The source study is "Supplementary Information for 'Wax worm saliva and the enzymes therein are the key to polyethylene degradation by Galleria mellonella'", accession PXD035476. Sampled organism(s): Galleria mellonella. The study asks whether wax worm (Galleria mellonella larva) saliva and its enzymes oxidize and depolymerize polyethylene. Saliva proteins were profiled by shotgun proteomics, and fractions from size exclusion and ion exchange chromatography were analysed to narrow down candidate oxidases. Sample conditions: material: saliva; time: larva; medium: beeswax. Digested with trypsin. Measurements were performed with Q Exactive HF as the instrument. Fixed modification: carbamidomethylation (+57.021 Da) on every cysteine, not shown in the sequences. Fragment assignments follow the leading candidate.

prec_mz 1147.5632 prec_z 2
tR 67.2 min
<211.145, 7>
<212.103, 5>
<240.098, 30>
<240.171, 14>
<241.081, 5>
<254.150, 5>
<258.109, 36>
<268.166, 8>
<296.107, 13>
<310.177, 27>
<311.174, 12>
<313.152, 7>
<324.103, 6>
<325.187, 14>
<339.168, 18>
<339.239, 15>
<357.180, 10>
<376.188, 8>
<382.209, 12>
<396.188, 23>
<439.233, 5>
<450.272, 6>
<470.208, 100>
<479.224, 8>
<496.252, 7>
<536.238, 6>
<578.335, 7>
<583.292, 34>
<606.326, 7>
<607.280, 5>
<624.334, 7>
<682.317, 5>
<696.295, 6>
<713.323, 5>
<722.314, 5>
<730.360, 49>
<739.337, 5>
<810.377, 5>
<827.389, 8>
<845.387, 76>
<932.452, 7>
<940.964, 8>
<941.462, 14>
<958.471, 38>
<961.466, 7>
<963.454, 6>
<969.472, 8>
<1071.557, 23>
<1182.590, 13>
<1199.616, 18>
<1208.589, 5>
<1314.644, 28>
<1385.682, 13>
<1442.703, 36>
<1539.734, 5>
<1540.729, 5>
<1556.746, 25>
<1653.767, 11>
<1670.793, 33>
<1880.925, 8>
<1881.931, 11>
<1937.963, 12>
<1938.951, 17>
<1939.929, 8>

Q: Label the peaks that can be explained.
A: [(310.177, "y2"), (470.208, "y3"), (583.292, "y4"), (730.360, "y5"), (845.387, "y6"), (958.471, "y7"), (1071.557, "y8"), (1199.616, "y9"), (1314.644, "y10"), (1385.682, "y11"), (1442.703, "y12"), (1556.746, "y13"), (1670.793, "y14"), (1880.925, "y16"), (940.964, "y16^2"), (1937.963, "y17"), (969.472, "y17^2"), (258.109, "b2"), (357.180, "b3"), (624.334, "b6"), (1182.590, "y9-NH3"), (1653.767, "y14-NH3"), (932.452, "y16-NH3^2"), (240.098, "b2-H2O"), (241.081, "b2-NH3"), (339.168, "b3-H2O"), (396.188, "b4-H2O"), (606.326, "b6-H2O"), (963.454, "b10-NH3"), (211.145, "internal-PI"), (254.150, "internal-VGP"), (268.166, "internal-GPI"), (296.107, "internal-CY-CO"), (324.103, "internal-CY"), (325.187, "internal-PIN"), (376.188, "internal-IDF"), (382.209, "internal-QVGP"), (439.233, "internal-PINN"), (496.252, "internal-PINNG"), (941.462, "y16^2+i"), (1881.931, "y16+i"), (1938.951, "y17+i")]

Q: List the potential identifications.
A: EQVGPINNGADQLIDFICYK
Conf.: 99%

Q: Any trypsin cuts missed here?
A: Zero missed sites.